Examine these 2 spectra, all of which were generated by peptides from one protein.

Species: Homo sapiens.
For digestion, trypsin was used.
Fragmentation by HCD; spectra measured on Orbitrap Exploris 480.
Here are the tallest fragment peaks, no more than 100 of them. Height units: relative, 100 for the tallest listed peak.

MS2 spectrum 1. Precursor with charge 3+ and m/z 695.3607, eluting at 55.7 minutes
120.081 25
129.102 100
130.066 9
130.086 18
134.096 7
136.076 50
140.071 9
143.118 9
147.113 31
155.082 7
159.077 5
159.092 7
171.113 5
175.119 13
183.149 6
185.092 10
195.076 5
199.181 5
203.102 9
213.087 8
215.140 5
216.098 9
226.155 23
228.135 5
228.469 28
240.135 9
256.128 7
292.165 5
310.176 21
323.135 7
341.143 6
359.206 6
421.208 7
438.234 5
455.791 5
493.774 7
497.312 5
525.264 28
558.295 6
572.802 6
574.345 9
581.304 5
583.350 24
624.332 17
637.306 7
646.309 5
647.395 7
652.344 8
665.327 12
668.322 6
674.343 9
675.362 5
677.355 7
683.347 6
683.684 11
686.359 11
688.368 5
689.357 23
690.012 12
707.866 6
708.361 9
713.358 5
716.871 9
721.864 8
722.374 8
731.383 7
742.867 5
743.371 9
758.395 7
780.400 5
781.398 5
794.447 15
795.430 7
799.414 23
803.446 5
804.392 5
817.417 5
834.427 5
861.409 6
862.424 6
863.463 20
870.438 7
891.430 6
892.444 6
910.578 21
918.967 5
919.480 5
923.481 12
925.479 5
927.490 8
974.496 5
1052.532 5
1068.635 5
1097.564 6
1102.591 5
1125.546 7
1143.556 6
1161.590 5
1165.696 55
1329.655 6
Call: ETQKLREFEEGLVSQYK
Match confidence: 99%
Fragment annotation: 120.081 -> imm. F; 129.102 -> y1-H2O; 130.086 -> y1-NH3; 136.076 -> imm. Y; 147.113 -> y1; 203.102 -> a2; 213.087 -> b2-H2O; 292.165 -> y2-H2O; 310.176 -> y2; 341.143 -> b3-H2O; 421.208 -> y3-NH3; 438.234 -> y3; 525.264 -> y4; 581.304 -> b9²⁺; 624.332 -> y5; 637.306 -> b10-NH3²⁺; 652.344 -> y16³⁺; 665.327 -> b11-H2O²⁺; 674.343 -> b11²⁺; 689.357 -> precursor-H2O³⁺; 721.864 -> b12-H2O²⁺; 742.867 -> y12²⁺; 780.400 -> b13²⁺; 794.447 -> y7; 799.414 -> y13²⁺; 863.463 -> y14²⁺; 918.967 -> y15-NH3²⁺; 923.481 -> y8; 927.490 -> y15²⁺; 1052.532 -> y9; 1161.590 -> b9; 1329.655 -> b11-H2O

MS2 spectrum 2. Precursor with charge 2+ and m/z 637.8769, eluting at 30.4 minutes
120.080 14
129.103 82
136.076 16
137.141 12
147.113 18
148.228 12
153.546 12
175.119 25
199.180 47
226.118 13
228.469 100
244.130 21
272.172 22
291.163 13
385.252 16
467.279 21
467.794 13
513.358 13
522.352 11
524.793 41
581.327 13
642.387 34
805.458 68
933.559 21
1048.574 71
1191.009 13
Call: IIDKYEKIPR
Match confidence: 99%
Fragment annotation: 136.076 -> imm. Y; 175.119 -> y1; 199.180 -> a2; 244.130 -> int. DK; 272.172 -> y2; 385.252 -> y3; 467.279 -> y7²⁺; 513.358 -> y4; 524.793 -> y8²⁺; 581.327 -> y9²⁺; 642.387 -> y5; 805.458 -> y6; 933.559 -> y7; 1048.574 -> y8

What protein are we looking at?
Nucleolar complex protein 3 homolog (NOC3L, Q8WTT2).

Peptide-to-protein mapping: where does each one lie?
IIDKYEKIPR (130-139), ETQKLREFEEGLVSQYK (290-306).

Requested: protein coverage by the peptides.
3% of the protein: 27 of 800 residues.